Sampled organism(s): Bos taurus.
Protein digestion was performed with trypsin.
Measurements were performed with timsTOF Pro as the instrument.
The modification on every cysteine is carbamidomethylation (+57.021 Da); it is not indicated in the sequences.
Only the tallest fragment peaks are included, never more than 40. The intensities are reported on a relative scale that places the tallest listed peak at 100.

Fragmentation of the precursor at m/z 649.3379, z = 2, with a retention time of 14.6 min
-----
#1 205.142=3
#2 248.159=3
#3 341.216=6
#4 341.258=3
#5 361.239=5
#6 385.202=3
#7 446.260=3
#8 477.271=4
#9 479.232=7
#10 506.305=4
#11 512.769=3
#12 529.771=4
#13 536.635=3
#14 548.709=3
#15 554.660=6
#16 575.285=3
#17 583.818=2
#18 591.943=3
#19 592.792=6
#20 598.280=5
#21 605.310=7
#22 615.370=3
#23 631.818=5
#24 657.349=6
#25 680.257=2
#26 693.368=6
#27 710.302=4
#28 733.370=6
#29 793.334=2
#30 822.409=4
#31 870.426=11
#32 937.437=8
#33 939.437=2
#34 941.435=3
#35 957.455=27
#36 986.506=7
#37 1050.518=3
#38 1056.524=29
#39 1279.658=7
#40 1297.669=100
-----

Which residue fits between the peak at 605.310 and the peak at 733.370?
A difference of 128.060 is observed; it matches glutamine (Q), residue mass 128.059.

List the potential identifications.
1. LQVSHQEDITK - very high

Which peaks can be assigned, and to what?
y2+ = 248.159 | y3+ = 361.239 | y5+ = 605.310 | y6+ = 733.370 | y7+ = 870.426 | y8+ = 957.455 | y8++ = 479.232 | y9+ = 1056.524 | y10++ = 592.792 | b3+ = 341.216 | b6+ = 693.368 | b7+ = 822.409 | b8+ = 937.437 | b9+ = 1050.518 | y8-H2O+ = 939.437 | precursor+ = 1297.669

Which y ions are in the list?
y2, y3, y5, y6, y7, y8, y9 and y10.

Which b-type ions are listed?
b3, b6, b7, b8 and b9.

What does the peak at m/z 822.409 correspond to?
m/z 822.409 represents b7+, namely the first 7 residues (LQVSHQE), charge 1+.

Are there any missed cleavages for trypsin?
None present.